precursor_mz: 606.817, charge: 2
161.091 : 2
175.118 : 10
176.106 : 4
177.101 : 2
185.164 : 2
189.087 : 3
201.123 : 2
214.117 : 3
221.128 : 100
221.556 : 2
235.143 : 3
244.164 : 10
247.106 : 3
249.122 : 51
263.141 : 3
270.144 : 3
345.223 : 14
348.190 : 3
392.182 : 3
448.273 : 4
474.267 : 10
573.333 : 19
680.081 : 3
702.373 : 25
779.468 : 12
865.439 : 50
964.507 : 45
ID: TFVYEVEGLR
ID confidence: secure
Mods: none; Molecular formula: C56H85N13O17; Calculated mass: 1211.6186 Da; Bonds covered: 7 of 9; Residues whose order the peaks leave open: T1-F2, G8-L9
Peak labels: y1 = 175.118 | y3 = 345.223 | y4 = 474.267 | y5 = 573.333 | y6 = 702.373 | y7 = 865.439 | y8 = 964.507 | b2 = 249.122 | b3 = 348.190 | a2 = 221.128 | internal VYE = 392.182

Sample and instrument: Conditions of this sample: organism: Trichodesmium; material: colonies of mixed morphology; setting: open ocean surface, subtropical Atlantic; extract: SDS protein extract, tryptic digest. Proteins were subjected to digestion with trypsin. Data acquired on Q Exactive HF.